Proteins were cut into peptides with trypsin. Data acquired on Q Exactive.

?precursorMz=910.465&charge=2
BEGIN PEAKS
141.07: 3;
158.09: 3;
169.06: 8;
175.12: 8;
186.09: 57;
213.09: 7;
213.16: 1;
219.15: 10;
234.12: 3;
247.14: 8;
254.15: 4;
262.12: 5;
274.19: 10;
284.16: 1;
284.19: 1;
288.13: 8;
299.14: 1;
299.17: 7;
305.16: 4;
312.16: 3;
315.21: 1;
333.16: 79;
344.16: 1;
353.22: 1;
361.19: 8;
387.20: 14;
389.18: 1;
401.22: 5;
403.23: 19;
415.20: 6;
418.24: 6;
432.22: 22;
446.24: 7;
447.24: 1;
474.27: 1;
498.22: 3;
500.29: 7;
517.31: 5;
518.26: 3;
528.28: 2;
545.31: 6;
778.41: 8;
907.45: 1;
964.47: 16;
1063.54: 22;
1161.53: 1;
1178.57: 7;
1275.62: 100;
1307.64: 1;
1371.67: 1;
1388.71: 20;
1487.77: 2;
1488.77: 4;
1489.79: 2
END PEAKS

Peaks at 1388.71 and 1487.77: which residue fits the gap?
Taking the difference yields 99.06, in agreement with valine (V), residue mass 99.07.

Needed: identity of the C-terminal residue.
Arginine [R].

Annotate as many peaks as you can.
[(175.12, "y1 +R"), (274.19, "y2 +V"), (403.23, "y3 +E"), (518.26, "y4 +D"), (778.41, "y6 +FL"), (907.45, "y7 +E"), (964.47, "y8 +G"), (1063.54, "y9 +V"), (1178.57, "y10 +D"), (1275.62, "y11 +P"), (1388.71, "y12 +L"), (1487.77, "y13 +V"), (186.09, "b2 +AN"), (333.16, "b3 +F"), (432.22, "b4 +V"), (545.31, "b5 +L"), (1161.53, "y10-NH3"), (1371.67, "y12-NH3"), (169.06, "b2-NH3"), (415.20, "b4-NH3"), (528.28, "b5-NH3"), (158.09, "a2"), (305.16, "a3"), (517.31, "a5"), (213.09, "int PD"), (213.16, "int VL"), (219.15, "int FV-CO"), (234.12, "int NF-CO"), (247.14, "int FV"), (262.12, "int NF"), (312.16, "int PDV"), (361.19, "int NFV"), (474.27, "int NFVL"), (498.22, "int PDVGE")]

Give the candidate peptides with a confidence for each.
ANFVLPDVGEFLDEVR - 0.99

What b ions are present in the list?
b2, b3, b4 and b5.